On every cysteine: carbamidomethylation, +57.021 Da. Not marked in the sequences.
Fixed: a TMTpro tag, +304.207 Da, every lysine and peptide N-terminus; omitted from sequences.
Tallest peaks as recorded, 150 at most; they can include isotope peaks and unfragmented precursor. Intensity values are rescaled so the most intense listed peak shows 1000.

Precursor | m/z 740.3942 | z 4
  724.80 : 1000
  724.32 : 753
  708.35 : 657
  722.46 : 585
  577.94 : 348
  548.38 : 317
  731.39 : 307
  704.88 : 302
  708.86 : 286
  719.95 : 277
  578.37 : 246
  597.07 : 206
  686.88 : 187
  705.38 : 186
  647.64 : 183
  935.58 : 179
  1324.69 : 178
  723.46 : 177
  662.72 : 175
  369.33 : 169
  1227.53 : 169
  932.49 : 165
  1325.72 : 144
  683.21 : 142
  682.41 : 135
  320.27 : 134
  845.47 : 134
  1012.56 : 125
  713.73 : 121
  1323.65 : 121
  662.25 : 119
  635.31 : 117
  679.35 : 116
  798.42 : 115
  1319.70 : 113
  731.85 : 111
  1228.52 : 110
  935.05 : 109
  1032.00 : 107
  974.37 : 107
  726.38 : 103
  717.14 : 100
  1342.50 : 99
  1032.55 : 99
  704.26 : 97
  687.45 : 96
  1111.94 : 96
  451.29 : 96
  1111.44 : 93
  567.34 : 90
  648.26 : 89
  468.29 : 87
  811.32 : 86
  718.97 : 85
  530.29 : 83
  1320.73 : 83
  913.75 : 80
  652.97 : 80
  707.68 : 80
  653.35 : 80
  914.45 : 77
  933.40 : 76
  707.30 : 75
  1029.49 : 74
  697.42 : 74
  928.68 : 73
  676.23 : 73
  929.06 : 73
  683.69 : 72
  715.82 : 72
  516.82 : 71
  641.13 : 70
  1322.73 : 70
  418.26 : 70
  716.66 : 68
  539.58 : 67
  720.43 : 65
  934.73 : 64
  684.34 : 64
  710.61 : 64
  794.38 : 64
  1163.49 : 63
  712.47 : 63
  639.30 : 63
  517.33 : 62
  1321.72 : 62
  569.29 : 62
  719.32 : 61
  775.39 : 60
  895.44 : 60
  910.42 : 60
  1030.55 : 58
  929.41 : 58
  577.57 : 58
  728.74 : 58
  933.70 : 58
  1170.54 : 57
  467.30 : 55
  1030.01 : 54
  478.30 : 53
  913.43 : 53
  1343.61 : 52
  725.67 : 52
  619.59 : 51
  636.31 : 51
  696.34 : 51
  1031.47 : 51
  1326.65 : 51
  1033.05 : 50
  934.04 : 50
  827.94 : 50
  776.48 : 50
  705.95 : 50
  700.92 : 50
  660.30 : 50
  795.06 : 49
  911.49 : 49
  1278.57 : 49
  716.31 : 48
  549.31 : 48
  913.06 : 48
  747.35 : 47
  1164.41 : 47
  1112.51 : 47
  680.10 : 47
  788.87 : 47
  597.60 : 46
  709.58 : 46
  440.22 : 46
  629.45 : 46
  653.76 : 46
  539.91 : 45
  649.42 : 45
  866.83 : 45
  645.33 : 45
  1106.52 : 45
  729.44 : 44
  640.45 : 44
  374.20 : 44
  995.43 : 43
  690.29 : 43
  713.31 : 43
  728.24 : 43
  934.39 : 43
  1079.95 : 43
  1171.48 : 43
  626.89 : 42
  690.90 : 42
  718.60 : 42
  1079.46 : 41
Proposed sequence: KPVVTFQAHDGPVYSM[+15.9949]VSTDR
Confidence: 99%
Modified residues: oxidation on M16
Monoisotopic mass: 2957.5566 Da
Error: -3.0 ppm
Matched intensity: 18%
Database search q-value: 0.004
Source protein: THO complex subunit 6 (THOC6, Q86W42)
Location: 67-87
Protein's organism: Homo sapiens
Measured neutral mass: 2957.548 Da
Order not shown by the fragments: P2-V4, F6-Q7, A8-H9, P12-V13, M16-V17, S18-R21
What each peak is: 369.33 b1²⁺; 478.30 y4; 567.34 b5²⁺; 662.72 b13³⁺ or y12-H2O²⁺; 704.88 b7²⁺; 724.32 y6; 731.39 y13-H2O²⁺ or b8-H2O²⁺; 811.32 y7; 913.75 y16²⁺; 974.37 y8; 1032.55 b4; 1111.94 y20²⁺; 1170.54 y10; 1171.48 y10 iso1; 1227.53 y11; 1228.52 y11 iso1; 1342.50 y12; 1343.61 y12 iso1

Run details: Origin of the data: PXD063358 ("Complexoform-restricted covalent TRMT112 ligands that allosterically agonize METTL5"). The sample was sourced from Homo sapiens. Conditions of this sample: strain: Ramos; material: cells; extract: streptavidin enrichment of probe-labelled proteins (protein-directed ABPP); method: TMT multiplex, MS3, Orbitrap; multiplexed conditions: DMSO or competitors FWG-1A, FWG-1B, FWG-2A, FWG-2B (50 µM, 3 h) followed by alkyne probes FWG-3A, FWG-3B, FWG-4A, FWG-4B (10 µM, 1 h); fraction: 09. Enzyme used for proteolysis: trypsin. Peptides were fragmented with CID. Low-resolution MS/MS; allow 0.5 m/z on fragment masses.